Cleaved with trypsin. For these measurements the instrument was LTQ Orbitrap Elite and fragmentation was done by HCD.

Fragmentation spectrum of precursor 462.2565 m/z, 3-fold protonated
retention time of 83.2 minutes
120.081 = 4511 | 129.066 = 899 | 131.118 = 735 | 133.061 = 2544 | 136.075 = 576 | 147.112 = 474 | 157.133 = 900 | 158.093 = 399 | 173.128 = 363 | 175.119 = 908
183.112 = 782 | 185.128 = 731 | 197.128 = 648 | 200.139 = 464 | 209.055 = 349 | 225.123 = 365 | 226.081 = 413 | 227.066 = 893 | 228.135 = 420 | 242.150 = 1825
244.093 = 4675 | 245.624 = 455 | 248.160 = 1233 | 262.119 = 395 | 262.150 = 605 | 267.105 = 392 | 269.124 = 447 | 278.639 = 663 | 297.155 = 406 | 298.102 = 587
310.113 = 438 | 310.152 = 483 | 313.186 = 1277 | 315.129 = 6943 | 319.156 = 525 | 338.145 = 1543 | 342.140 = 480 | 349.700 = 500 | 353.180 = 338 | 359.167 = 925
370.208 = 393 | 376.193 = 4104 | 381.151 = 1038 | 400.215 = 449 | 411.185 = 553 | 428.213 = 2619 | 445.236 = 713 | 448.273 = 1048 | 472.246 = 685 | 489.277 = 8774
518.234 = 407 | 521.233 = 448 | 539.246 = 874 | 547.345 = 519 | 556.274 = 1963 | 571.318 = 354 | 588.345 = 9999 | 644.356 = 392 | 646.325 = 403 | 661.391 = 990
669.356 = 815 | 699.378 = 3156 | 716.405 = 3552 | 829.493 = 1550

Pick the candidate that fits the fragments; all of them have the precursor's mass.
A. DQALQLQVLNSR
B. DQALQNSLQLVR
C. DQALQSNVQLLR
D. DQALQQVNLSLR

Option A. How many b and y ions match? 12 for A, 6 for B, 6 for C and 6 for D.

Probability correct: 0.99
Peak annotations:
y1 +R	175.12
y2 +S	262.15
y3 +N	376.19
y4 +L	489.28
y5 +V	588.35
y6 +Q	716.41
y7 +L	829.49
b2 +DQ	244.09
b3 +A	315.13
b4 +L	428.21
b5 +Q	556.27
b6 +L	669.36
y1-NH3	158.09
y3-NH3	359.17
y4-NH3	472.25
y5-NH3	571.32
y6-NH3	699.38
y6-H2O²⁺	349.70
b2-H2O	226.08
b2-NH3	227.07
b3-NH3	298.10
b4-NH3	411.19
b5-NH3	539.25
a4	400.22
AL-CO internal	157.13
AL internal	185.13
QV-CO internal	200.14
QV internal	228.14
LQ internal	242.15
QAL internal	313.19
QLQ internal	370.21